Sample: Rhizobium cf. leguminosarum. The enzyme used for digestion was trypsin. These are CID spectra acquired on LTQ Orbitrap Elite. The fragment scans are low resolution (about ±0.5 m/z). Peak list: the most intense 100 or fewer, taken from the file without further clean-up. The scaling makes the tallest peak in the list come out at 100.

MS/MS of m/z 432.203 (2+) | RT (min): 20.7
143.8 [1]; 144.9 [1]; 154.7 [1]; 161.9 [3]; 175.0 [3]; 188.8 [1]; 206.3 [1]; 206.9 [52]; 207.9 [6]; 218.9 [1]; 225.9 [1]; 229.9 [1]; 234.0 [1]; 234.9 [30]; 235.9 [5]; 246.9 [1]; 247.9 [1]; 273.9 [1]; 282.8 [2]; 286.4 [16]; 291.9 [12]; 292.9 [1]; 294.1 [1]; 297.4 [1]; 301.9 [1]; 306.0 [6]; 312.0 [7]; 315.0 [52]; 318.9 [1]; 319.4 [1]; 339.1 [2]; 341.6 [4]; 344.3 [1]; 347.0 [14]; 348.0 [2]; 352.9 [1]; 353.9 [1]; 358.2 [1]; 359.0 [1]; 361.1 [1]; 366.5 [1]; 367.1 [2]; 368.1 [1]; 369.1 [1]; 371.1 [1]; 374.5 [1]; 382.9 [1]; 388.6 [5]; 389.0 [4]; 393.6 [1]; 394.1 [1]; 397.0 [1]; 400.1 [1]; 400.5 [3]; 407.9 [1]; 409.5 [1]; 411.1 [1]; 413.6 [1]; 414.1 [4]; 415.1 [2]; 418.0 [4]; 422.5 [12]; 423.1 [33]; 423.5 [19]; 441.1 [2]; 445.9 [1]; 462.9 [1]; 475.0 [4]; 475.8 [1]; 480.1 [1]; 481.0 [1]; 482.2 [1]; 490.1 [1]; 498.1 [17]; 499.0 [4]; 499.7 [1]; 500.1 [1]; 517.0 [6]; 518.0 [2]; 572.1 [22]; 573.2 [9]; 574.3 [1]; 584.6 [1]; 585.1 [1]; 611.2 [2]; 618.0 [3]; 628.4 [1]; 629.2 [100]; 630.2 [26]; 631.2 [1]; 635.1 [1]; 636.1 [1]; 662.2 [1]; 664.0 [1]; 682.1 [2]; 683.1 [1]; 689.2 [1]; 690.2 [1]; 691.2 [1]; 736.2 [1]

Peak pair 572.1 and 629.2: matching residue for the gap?
Gap of 57.1 observed, consistent with residue mass 57.0 for glycine (G).

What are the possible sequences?
SFGPGAGDR [almost certain]

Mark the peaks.
m/z 175.0: y1
m/z 206.9: a2
m/z 234.9: b2
m/z 286.4: y6²⁺
m/z 291.9: b3
m/z 306.0: y7-H2O²⁺
m/z 315.0: y7²⁺
m/z 347.0: y3
m/z 388.6: y8²⁺
m/z 389.0: b4
m/z 423.1: precursor-H2O²⁺
m/z 475.0: y5
m/z 517.0: b6
m/z 518.0: b6 M+1
m/z 572.1: y6
m/z 573.2: y6 M+1
m/z 629.2: y7
m/z 630.2: y7 M+1